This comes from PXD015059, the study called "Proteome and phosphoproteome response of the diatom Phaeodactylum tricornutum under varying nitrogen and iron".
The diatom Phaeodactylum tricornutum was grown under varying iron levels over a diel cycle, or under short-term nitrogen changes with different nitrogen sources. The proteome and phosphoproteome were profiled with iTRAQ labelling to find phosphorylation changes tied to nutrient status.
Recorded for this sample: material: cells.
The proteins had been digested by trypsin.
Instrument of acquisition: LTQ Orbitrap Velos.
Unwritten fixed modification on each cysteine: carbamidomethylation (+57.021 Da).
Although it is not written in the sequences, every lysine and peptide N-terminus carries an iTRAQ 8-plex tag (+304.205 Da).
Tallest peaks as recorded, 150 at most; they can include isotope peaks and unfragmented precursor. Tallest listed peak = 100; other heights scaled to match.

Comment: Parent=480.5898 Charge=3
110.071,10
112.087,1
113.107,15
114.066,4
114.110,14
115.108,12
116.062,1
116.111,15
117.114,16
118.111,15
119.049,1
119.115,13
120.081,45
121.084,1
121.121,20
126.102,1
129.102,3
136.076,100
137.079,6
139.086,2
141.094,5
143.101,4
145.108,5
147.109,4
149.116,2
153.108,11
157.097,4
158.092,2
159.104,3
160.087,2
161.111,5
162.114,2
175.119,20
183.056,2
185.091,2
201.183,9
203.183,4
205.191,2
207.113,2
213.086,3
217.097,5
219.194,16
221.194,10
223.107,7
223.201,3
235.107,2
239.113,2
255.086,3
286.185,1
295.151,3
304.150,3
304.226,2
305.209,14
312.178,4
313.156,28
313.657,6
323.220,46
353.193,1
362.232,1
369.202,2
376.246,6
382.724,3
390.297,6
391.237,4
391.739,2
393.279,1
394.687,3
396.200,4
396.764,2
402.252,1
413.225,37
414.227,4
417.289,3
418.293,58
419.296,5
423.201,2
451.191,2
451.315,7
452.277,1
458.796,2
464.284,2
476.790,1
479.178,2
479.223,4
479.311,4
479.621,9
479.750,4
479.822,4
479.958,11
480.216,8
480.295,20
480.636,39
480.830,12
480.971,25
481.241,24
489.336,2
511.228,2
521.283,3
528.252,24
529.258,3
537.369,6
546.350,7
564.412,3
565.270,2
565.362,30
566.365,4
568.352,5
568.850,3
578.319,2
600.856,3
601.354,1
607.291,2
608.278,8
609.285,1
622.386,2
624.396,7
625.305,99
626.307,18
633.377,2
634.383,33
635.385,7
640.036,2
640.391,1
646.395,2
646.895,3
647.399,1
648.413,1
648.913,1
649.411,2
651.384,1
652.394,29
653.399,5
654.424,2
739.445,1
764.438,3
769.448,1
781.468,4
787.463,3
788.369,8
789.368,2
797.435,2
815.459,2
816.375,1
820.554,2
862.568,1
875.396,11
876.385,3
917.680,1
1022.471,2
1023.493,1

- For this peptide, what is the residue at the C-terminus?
  Arginine, symbol R.

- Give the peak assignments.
  imm H: 110.071
imm R-NH3: 112.087
tag reporter: 113.107
tag reporter: 114.110
tag reporter: 115.108
tag reporter: 116.111
tag reporter: 117.114
tag reporter: 118.111
tag reporter: 119.115
tag reporter: 121.121
imm Y: 136.076
imm Y iso1: 137.079
y1-NH3: 158.092
y1: 175.119
int PD-CO: 185.091
y3 2+: 207.113
int PD: 213.086
int FS-H2O: 217.097
int FS: 235.107
int TH: 239.113
y2-NH3: 295.151
y5-H2O 2+: 304.150
y2: 312.178
y5 2+: 313.156
y5 2+ iso1: 313.657
a1: 390.297
y6 2+: 394.687
y3-NH3: 396.200
y3: 413.225
y3 iso1: 414.227
b1: 418.293
b1 iso1: 419.296
int PDTH: 451.191
y4-NH3: 511.228
y4: 528.252
y4 iso1: 529.258
a2: 537.369
b2: 565.362
b2 iso1: 566.365
y5-H2O: 607.291
y5-NH3: 608.278
y5-NH3 iso1: 609.285
a3: 624.396
y5: 625.305
y5 iso1: 626.307
b3-H2O: 634.383
b3-H2O iso1: 635.385
b3: 652.394
b3 iso1: 653.399
a4: 787.463
y6: 788.369
y6 iso1: 789.368
b4: 815.459
y7: 875.396
y8: 1022.471

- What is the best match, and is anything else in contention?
  #1 LFSYPDTHR	99%

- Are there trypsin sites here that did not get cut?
  There are none.

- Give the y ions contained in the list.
  y1, y2, y3, y4, y5, y6, y7 and y8.

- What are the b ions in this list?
  b1, b2, b3 and b4.

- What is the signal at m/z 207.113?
  m/z: 207.113 | Ion: y3 2+ | Description: the last 3 residues (THR), charge 2+